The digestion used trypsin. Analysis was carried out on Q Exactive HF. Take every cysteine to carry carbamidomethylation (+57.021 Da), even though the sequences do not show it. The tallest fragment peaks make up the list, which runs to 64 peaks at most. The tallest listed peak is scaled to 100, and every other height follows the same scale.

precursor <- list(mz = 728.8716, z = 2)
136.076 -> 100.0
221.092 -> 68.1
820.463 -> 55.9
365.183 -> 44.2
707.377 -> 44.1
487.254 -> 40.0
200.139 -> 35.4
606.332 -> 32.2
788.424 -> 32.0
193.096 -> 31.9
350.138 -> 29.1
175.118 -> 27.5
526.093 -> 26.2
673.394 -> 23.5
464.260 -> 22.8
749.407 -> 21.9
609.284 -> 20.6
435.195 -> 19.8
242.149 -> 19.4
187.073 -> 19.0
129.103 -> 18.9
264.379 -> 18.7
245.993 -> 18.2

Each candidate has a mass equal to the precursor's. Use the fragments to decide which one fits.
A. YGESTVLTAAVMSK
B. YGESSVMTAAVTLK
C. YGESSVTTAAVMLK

The answer is A.

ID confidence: 0.99
Fragment annotation:
  365.183 y3
  464.260 y4
  606.332 y6
  707.377 y7
  820.463 y8
  221.092 b2
  350.138 b3
  129.103 y1-H2O
  193.096 a2
  187.073 int. GE
  242.149 int. AAV
  136.076 imm. Y